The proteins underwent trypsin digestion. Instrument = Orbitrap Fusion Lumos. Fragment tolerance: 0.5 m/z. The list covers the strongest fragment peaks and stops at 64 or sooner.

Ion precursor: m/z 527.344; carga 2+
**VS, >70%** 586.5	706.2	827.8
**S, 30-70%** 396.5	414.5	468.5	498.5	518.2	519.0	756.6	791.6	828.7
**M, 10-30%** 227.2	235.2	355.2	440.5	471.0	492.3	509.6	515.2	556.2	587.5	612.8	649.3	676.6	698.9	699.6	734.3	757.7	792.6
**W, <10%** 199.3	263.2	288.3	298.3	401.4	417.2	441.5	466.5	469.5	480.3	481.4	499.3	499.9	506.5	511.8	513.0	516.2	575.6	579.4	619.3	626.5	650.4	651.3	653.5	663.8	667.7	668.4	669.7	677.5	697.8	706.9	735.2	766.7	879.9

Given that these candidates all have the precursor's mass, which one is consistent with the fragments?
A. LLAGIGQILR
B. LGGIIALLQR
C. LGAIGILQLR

(A)
b and y ions matched to peaks: 15 for A, 2 for B and 6 for C.

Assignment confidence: 99%
Labelled peaks: y2 (288.3), y3 (401.4), y5 (586.5), y6 (699.6), y7 (756.6), y8 (827.8), y8++ (414.5), y9++ (471.0), b3 (298.3), b5 (468.5), b7 (653.5), b8 (766.7), b9 (879.9), a2 (199.3), a5 (440.5), precursor-H2O++ (518.2), b5 isotope (469.5), y5 isotope (587.5), y7 isotope (757.7), y8 isotope (828.7)